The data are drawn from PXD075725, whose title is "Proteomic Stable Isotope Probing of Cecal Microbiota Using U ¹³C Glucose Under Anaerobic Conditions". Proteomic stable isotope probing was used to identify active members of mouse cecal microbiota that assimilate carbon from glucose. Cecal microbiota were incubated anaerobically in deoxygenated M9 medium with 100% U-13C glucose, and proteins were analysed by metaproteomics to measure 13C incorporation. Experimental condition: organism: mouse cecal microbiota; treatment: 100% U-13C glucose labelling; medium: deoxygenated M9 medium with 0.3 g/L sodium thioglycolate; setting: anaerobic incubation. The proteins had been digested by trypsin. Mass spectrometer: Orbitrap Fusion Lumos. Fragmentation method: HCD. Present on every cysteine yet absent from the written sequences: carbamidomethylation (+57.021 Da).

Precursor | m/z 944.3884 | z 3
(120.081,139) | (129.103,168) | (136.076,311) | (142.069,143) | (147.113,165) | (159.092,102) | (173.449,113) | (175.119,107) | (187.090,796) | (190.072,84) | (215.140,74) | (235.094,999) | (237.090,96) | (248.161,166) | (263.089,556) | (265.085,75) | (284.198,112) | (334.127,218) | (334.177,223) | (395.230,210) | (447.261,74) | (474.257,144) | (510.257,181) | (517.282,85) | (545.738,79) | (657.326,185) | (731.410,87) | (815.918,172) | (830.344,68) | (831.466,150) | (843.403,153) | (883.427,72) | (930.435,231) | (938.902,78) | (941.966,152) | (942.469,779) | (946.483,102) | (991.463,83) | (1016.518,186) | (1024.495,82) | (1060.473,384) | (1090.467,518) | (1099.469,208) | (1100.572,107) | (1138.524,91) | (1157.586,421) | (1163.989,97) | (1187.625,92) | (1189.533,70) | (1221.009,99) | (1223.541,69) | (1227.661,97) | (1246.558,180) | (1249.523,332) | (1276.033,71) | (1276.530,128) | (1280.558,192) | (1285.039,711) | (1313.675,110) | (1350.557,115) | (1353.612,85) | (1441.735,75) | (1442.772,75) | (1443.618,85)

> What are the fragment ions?
y1 +K	147.113
y2 +T	248.161
y3 +F	395.230
y4 +D	510.257
y5 +F	657.326
y6 +W	843.403
y7 +S	930.435
y8 +C	1090.467
y8²⁺	545.738
y9 +V	1189.533
y10 +G	1246.558
y15²⁺	938.902
y18²⁺ +GTY	1099.469
y19²⁺ +E	1163.989
y20²⁺ +N	1221.009
y21²⁺ +G	1249.523
y22²⁺ +A	1285.039
y23²⁺ +M	1350.557
b2 +MM	263.089
b3 +A	334.127
y1-H2O	129.103
y22-H2O²⁺	1276.033
y22-NH3²⁺	1276.530
a2	235.094
imm F	120.081
imm Y	136.076
imm W	159.092

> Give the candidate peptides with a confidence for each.
MMAGNEGTYHYSNEGVCSWFDFTK, 99%

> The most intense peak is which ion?
The ion at m/z 235.094 is a2, corresponding to the first 2 residues (MM), charge 1+, minus CO.

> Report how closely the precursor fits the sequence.
The m/z calculates to 944.3893, so the error is -1.0 ppm.